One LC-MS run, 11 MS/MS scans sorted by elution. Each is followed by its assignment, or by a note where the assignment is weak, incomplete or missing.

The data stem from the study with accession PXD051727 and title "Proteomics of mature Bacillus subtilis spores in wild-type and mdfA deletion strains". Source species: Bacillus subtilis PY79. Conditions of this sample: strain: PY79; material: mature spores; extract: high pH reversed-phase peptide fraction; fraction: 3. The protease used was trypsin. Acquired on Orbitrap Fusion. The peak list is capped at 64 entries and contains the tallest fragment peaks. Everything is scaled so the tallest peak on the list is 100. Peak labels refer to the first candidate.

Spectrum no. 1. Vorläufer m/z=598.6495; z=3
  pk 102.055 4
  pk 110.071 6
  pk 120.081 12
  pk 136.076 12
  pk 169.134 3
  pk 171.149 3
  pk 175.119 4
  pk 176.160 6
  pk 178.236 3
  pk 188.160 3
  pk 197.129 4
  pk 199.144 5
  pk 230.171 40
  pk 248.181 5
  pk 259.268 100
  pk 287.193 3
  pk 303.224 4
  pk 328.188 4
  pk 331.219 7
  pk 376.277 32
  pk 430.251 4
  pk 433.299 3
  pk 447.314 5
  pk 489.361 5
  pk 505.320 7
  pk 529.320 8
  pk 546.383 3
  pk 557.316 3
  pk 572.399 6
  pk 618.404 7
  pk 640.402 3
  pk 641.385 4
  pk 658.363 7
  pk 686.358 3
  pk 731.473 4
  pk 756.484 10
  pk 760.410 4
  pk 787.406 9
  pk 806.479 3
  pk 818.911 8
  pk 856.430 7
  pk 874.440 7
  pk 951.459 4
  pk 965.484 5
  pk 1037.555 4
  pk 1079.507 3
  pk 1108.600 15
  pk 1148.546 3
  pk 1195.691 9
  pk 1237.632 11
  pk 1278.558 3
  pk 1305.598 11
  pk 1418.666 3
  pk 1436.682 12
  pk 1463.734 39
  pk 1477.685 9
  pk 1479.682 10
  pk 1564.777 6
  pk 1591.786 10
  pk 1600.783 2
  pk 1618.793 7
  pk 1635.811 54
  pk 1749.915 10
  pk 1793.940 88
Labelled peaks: none made
Leading candidate: unidentified

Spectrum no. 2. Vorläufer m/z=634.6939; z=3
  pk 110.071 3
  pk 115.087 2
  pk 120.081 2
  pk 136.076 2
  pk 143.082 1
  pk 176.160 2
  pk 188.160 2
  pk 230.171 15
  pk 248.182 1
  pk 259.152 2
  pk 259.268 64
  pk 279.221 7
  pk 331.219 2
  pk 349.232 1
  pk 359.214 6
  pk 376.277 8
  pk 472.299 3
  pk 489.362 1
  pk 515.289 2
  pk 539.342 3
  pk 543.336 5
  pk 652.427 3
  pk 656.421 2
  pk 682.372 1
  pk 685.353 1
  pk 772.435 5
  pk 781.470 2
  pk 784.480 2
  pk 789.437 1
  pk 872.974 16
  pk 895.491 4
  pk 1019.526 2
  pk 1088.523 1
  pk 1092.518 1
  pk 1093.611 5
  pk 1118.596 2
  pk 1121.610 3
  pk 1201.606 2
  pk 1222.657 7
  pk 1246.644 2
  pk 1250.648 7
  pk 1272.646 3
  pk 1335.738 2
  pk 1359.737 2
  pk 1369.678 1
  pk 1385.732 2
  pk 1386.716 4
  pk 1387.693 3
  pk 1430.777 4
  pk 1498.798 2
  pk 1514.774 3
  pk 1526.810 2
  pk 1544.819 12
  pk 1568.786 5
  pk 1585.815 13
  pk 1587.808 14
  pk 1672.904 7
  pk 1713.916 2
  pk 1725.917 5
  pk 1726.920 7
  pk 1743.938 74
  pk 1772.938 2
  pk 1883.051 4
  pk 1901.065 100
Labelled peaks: none made
Leading candidate: unidentified

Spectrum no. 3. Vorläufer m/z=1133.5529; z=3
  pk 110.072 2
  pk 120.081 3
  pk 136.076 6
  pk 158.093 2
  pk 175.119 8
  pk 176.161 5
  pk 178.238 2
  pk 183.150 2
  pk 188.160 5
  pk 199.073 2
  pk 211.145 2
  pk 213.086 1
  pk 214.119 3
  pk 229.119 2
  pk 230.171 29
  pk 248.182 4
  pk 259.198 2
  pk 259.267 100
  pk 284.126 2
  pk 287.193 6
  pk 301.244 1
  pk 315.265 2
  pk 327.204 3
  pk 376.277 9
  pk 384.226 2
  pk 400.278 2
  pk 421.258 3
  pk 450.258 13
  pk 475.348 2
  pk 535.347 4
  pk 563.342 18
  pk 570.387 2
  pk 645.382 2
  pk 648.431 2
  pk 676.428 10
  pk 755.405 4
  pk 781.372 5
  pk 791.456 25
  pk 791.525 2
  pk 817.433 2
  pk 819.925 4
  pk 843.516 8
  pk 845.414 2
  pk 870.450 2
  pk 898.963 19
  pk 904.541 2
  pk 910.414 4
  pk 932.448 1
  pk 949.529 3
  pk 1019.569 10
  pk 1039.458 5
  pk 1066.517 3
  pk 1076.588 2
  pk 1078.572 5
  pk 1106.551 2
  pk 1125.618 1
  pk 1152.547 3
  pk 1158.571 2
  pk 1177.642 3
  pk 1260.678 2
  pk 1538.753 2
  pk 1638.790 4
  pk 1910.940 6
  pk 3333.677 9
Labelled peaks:
175.119,y1
421.258,y3
781.372,y6
910.414,y7
1039.458,y8
1152.547,y9
755.405,y10 2+
819.925,y11 2+
870.450,y12 2+
898.963,y13 2+
287.193,b1
450.258,b2
563.342,b3
676.428,b4
791.456,b5
904.541,b6
1019.569,b7
1076.588,b8
1177.642,b9
158.093,y1-NH3
1260.678,b10-CH4SO
259.198,a1
535.347,a3
648.431,a4
229.119,int ID
645.382,int GTEK(+229.16)
120.081,immonium F
136.076,immonium Y
230.171,intact tag
Leading candidate: (+229.16)-GYLIDLDGTM(+15.99)YN(+0.98)GTEK(+229.16)IEEAC(+57.02)EFVR
Certainty: moderate
Could also be: (+229.16)-GYLIDLDGTM(+15.99)YNGTEK(+229.16)IEEAC(+57.02)EFVR as its M+1 isotope - very weak

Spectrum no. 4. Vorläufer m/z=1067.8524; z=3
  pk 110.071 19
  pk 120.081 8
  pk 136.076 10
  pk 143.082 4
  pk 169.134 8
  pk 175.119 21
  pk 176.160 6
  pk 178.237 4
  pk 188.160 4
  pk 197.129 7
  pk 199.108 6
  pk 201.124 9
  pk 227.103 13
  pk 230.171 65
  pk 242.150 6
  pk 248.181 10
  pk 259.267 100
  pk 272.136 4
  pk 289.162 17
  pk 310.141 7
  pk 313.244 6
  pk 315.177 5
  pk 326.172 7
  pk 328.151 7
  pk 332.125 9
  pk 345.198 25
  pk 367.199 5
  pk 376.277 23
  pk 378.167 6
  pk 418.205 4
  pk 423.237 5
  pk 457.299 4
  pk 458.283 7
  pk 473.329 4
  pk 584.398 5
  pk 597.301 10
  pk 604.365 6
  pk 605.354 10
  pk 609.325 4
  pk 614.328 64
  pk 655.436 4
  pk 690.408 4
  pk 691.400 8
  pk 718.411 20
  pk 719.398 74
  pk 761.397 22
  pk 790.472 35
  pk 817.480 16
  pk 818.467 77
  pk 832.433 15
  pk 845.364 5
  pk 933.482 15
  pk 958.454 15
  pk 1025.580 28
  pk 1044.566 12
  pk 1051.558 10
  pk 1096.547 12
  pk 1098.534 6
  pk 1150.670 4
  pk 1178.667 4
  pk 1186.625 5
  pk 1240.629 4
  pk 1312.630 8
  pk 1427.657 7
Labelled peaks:
175.119,y1
289.162,y2
418.205,y3
614.328,y5
761.397,y6
832.433,y7
933.482,y8
1096.547,y9
1312.630,y11
1427.657,y12
345.198,b1
458.283,b2
605.354,b3
719.398,b4
818.467,b5
1044.566,b7
272.136,y2-NH3
597.301,y5-NH3
691.400,a4
790.472,a5
169.134,int VP-CO
197.129,int VP
199.108,int PE-CO
227.103,int PE
310.141,int PET-H2O
326.172,int VPE
328.151,int PET
120.081,immonium F
136.076,immonium Y
230.171,intact tag
Leading candidate: (+229.16)-N(+0.98)LFNVPETSSNLDIN(+0.98)SEYTAFPVENR
Certainty: moderate
Could also be: (+229.16)-N(+0.98)LFNVPETSSN(+0.98)LDINSEYTAFPVENR - very weak

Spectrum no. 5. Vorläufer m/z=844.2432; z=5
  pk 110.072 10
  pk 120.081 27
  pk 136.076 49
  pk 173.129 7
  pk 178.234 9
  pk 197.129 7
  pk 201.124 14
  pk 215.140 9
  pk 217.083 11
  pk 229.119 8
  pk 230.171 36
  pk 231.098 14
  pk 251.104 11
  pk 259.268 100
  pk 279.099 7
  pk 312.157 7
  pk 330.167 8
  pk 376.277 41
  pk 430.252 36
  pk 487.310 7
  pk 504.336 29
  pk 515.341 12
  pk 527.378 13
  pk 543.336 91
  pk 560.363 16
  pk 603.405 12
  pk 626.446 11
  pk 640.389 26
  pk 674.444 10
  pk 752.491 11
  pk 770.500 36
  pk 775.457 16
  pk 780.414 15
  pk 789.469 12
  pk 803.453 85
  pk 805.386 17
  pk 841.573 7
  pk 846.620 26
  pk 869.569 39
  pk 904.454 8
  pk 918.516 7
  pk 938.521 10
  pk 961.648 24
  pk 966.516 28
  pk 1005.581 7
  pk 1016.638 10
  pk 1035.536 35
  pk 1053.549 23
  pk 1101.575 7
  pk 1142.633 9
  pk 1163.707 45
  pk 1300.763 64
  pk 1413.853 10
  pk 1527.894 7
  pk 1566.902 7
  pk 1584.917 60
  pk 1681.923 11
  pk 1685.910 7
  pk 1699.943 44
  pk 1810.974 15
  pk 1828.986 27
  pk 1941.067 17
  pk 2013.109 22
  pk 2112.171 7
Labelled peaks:
376.277,y1
846.620,y3
961.648,y4
1163.707,y6
1300.763,y7
1413.853,y8
1527.894,y9
1584.917,y10
1699.943,y11
1828.986,y12
2013.109,y14
2112.171,y15
430.252,b2
543.336,b3
640.389,b4
803.453,b5
966.516,b6
1053.549,b7
1566.902,y10-H2O
1681.923,y11-H2O
1810.974,y12-H2O
1035.536,b7-H2O
515.341,a3
775.457,a5
938.521,a6
173.129,int SL-CO
197.129,int LT-H2O
201.124,int SL
215.140,int LT
217.083,int TD
229.119,int EV
231.098,int TE
251.104,int YS
279.099,int DY
312.157,int LTD-H2O
330.167,int LTD
110.072,immonium H
136.076,immonium Y
230.171,intact tag
Leading candidate: (+229.16)-AELPYYSLTDYDTLTEVALEN(+0.98)GNIHSDDLK(+229.16)K(+229.16) as its M+1 isotope
Certainty: strong

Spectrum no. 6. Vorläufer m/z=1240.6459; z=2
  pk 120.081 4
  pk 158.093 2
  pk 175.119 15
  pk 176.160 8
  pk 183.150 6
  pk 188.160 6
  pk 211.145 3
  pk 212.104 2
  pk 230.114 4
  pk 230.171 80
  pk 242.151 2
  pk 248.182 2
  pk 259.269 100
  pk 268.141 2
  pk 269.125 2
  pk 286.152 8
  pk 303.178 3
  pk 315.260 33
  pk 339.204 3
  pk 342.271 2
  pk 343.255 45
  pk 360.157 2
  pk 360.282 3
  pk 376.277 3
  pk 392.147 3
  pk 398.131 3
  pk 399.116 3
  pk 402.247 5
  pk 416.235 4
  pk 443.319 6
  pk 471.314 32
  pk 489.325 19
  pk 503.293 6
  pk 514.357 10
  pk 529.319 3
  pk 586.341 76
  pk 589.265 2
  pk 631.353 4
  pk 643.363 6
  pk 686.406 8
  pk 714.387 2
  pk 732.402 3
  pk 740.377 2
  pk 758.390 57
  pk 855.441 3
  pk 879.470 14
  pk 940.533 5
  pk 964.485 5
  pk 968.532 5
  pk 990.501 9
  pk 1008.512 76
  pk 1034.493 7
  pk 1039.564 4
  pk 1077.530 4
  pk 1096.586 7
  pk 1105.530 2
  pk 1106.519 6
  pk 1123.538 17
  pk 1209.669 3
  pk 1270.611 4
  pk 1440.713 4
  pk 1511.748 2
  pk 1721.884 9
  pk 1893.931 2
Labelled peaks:
175.119,y1
303.178,y2
402.247,y3
503.293,y4
631.353,y5
732.402,y6
879.470,y7
1008.512,y8
1123.538,y9
1270.611,y10
1440.713,y12
1511.748,y13
1721.884,y15
1893.931,y17
343.255,b1
471.314,b2
586.341,b3
643.363,b4
758.390,b5
855.441,b6
968.532,b7
1039.564,b8
1096.586,b9
1209.669,b10
158.093,y1-NH3
286.152,y2-NH3
714.387,y6-H2O
990.501,y8-H2O
1105.530,y9-H2O
1106.519,y9-NH3
740.377,b5-H2O
315.260,a1
443.319,a2
940.533,a7
183.150,int PI-CO
211.145,int PI
212.104,int TQ-H2O
230.114,int TQ
242.151,int IAG
339.204,int PIAG
392.147,int FDE
120.081,immonium F
230.171,intact tag
Leading candidate: (+229.16)-IQN(+0.98)GDPIAGLFDEFTQTVQR as its M+1 isotope
Certainty: strong

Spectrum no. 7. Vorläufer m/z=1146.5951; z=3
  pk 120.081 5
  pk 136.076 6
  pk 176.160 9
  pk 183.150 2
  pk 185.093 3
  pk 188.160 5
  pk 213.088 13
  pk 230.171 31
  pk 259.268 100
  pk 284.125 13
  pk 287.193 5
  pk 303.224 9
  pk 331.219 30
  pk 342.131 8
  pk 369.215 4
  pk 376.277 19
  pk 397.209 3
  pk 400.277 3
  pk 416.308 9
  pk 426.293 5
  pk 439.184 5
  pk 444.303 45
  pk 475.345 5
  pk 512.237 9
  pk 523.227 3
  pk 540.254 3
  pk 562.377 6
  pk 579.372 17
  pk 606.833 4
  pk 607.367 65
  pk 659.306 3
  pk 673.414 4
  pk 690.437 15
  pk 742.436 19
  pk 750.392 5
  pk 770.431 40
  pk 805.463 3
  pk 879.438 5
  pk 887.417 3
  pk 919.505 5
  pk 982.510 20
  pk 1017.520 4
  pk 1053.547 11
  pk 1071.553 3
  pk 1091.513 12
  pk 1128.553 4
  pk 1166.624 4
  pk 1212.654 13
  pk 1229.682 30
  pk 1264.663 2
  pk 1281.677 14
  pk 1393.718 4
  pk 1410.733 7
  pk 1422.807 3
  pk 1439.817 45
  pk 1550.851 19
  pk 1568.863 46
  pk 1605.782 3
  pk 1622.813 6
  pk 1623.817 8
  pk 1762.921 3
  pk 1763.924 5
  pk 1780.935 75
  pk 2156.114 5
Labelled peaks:
376.277,y1
475.345,y2
562.377,y3
690.437,y4
805.463,y5
919.505,y6
1229.682,y9
1439.817,y11
1568.863,y12
1780.935,y14
2156.114,y17
331.219,b1
444.303,b2
607.367,b3
770.431,b4
982.510,b6
1053.547,b7
1166.624,b8
673.414,y4-NH3
1212.654,y9-NH3
606.833,y9-NH3 2+
1550.851,y12-H2O
1762.921,y14-H2O
1763.924,y14-NH3
426.293,b2-H2O
303.224,a1
416.308,a2
579.372,a3
742.436,a4
185.093,int PD-CO
213.088,int PD
284.125,int PDA
342.131,int PDE
397.209,int PDAI
439.184,int PDEP
512.237,int PDAID
540.254,int PGRND
659.306,int PDAIDF
120.081,immonium F
136.076,immonium Y
230.171,intact tag
Leading candidate: (+229.16)-TLYYPDAIDFLDPDEPIPGRNDQSVK(+229.16) as its M+1 isotope
Certainty: very strong

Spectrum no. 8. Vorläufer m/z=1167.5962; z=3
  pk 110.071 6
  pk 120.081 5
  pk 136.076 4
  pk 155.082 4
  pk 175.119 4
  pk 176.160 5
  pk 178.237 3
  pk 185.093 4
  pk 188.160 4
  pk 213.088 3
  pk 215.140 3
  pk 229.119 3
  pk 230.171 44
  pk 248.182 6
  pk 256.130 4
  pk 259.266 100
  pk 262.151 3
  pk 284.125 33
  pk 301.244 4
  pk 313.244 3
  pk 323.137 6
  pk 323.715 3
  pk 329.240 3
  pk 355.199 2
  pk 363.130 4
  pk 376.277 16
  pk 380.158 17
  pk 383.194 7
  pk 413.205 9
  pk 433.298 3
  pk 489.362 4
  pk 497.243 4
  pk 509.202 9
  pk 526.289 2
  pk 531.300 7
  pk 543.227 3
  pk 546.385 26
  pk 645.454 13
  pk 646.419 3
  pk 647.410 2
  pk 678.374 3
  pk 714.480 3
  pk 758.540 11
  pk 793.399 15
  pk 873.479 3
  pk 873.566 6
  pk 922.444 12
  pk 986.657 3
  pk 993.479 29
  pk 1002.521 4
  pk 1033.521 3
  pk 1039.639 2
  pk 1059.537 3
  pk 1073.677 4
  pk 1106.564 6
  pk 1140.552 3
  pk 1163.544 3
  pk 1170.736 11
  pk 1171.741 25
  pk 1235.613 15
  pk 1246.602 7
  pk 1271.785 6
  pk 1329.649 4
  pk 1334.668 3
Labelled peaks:
376.277,y1
646.419,y3
323.715,y3 2+
1073.677,y7
329.240,b1
531.300,b3
678.374,b4
793.399,b5
922.444,b6
993.479,b7
1106.564,b8
1235.613,b9
1334.668,b10
301.244,a1
120.081,immonium F
136.076,immonium Y
230.171,intact tag
Leading candidate: (+229.16)-VSDFDEALEVAN(+0.98)N(+0.98)TEYGLTGAVITNNRK(+229.16)
Certainty: weak
Could also be: (+229.16)-VSDFDEALEVAN(+0.98)NTEYGLTGAVITNNRK(+229.16) as its M+1 isotope - very weak; (+229.16)-VSDFDEALEVANN(+0.98)TEYGLTGAVITNNRK(+229.16) as its M+1 isotope - very weak

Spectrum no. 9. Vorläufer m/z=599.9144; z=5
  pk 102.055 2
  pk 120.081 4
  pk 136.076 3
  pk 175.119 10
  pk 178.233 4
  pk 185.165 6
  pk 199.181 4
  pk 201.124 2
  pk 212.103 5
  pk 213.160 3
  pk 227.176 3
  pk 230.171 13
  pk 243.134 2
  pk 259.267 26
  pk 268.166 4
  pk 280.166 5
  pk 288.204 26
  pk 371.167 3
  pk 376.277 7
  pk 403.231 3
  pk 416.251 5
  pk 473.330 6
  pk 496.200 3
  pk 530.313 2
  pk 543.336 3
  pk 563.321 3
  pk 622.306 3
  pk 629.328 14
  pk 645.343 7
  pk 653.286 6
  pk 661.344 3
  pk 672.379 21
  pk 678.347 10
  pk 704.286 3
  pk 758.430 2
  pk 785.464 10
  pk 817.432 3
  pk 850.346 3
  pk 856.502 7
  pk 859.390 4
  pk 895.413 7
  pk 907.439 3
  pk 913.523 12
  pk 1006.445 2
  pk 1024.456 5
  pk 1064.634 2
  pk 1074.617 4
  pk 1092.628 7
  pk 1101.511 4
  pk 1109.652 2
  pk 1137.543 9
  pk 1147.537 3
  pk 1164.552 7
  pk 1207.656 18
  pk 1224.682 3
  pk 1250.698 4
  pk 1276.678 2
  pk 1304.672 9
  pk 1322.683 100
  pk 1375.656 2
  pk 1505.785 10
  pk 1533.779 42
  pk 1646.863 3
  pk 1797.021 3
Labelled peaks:
175.119,y1
288.204,y2
403.231,y3
629.328,y5
895.413,y7
1024.456,y8
1137.543,y9
416.251,b1
563.321,b2
678.347,b3
1092.628,b5
1207.656,b6
1322.683,b7
1533.779,b9
1646.863,b10
1006.445,y8-H2O
1074.617,b5-H2O
1304.672,b7-H2O
1064.634,a5
1505.785,a9
185.165,int LV-CO
199.181,int IL-CO
212.103,int PN
213.160,int LV
227.176,int IL
243.134,int LE
530.313,int DGK(+229.16)
645.343,int DGK(+229.16)D
102.055,immonium E
120.081,immonium F
230.171,intact tag
Leading candidate: (+229.16)-WFDGK(+229.16)DDPNLVILEIEPEDIR + an aluminium ion in place of three protons (+23.958 Da) (site open)
Certainty: strong

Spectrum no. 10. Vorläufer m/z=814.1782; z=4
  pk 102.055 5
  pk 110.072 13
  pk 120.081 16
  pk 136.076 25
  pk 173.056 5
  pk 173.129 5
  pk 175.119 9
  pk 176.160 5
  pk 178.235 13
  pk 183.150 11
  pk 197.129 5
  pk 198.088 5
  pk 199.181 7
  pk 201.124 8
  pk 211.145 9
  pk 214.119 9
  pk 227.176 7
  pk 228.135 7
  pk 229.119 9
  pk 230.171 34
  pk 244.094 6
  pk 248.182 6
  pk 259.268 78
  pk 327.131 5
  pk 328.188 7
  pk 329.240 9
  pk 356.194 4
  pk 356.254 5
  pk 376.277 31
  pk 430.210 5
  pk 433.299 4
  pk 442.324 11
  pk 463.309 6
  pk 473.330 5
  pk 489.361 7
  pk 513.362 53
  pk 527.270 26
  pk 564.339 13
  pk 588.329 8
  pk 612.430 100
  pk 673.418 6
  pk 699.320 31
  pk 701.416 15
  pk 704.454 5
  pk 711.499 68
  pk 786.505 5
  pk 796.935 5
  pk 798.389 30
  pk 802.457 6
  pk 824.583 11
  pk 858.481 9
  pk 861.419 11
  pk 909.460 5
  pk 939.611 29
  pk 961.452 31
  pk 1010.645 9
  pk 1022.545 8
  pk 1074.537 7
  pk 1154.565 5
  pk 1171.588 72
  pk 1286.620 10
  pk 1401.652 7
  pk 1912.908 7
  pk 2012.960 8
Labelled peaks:
175.119,y1
527.270,y4
699.320,y6
798.389,y7
961.452,y8
1074.537,y9
1171.588,y10
1286.620,y11
1401.652,y12
329.240,b1
442.324,b2
513.362,b3
612.430,b4
711.499,b5
824.583,b6
939.611,b7
1010.645,b8
1154.565,y10-NH3
173.056,int GN(+0.98)
173.129,int SL-CO
183.150,int PL-CO
199.181,int LL-CO
201.124,int SL
211.145,int PL
227.176,int LL
229.119,int LD
244.094,int N(+0.98)Q
328.188,int VLD
102.055,immonium E
110.072,immonium H
136.076,immonium Y
230.171,intact tag
Leading candidate: (+229.16)-VLAVVLDAGTNQESLLN(+0.98)DPLYVGN(+0.98)QHSR
Certainty: moderate
Could also be: (+229.16)-VLAVVLDAGTN(+0.98)QESLLNDPLYVGN(+0.98)QHSR - very weak

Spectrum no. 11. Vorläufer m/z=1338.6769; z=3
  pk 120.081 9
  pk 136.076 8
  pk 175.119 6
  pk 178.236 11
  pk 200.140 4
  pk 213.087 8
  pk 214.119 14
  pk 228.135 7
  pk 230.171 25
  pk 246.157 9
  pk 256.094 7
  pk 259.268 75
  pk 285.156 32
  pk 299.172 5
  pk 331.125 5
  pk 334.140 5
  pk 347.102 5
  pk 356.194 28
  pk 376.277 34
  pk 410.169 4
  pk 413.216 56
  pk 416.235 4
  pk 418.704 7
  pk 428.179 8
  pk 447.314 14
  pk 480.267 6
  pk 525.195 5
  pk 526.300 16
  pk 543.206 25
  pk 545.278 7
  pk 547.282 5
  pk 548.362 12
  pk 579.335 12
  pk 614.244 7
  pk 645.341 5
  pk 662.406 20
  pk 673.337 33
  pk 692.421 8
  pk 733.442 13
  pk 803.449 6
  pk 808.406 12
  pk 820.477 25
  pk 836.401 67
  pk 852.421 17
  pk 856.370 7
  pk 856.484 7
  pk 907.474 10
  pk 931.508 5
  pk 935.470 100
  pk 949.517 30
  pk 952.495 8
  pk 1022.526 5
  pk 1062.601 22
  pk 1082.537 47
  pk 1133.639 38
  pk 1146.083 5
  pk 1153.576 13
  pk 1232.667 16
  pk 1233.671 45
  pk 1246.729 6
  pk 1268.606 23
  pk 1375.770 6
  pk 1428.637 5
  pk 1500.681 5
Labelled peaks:
376.277,y1
447.314,y2
548.362,y3
662.406,y4
733.442,y5
820.477,y6
949.517,y7
1062.601,y8
1133.639,y9
1246.729,y10
1375.770,y11
416.235,b2
545.278,b3
673.337,b4
836.401,b5
935.470,b6
1082.537,b7
1153.576,b8
1268.606,b9
1428.637,b10
803.449,y6-NH3
931.508,y7-H2O
645.341,a4
808.406,a5
907.474,a6
200.140,int IN-CO
213.087,int PD
228.135,int IN
299.172,int AIN
331.125,int DSQ
334.140,int FAD
347.102,int ADC(+57.02)
428.179,int PDSQ
543.206,int PDSQD
120.081,immonium F
136.076,immonium Y
230.171,intact tag
Leading candidate: (+229.16)-GEEQYVFADC(+57.02)AINIAPDSQDLAEIAIESANTAK(+229.16) as its M+2 isotope
Certainty: strong
Could also be: (+229.16)-GEEQYVFADC(+57.02)AIN(+0.98)IAPDSQDLAEIAIESANTAK(+229.16) as its M+1 isotope - very weak